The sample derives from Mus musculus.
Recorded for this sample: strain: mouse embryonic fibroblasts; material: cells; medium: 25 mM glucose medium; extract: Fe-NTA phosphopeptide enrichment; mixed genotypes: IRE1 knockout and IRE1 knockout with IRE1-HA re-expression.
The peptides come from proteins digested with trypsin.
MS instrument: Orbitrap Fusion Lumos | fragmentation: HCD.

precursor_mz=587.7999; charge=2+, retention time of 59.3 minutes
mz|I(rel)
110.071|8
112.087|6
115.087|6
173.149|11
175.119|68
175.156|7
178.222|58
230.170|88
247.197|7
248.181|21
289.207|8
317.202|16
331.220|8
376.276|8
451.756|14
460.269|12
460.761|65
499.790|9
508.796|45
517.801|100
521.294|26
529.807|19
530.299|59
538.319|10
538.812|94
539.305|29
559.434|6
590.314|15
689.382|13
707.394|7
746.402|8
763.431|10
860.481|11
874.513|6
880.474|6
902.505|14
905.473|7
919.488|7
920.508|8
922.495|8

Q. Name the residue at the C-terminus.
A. Arginine (R)

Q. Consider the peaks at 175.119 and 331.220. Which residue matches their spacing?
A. The difference is 156.101, which corresponds to arginine (R), residue mass 156.101.

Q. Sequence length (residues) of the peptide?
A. Its length is 8 residues.

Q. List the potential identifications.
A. [TMT6plex]-SFGS[Phospho]VGRR
Estimated probability: 99%

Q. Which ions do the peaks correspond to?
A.
immonium R-NH3 112.087
y1+ 175.119
cleaved tag 230.170
a1+ 289.207
b1+ 317.202
y2+ 331.220
b7-H3PO4++ 451.756
b3+ 521.294
prec-H3PO4++ 538.812
b4-H3PO4+ 590.314
b5-H3PO4+ 689.382
b6-H3PO4+ 746.402
b7-H3PO4+ 902.505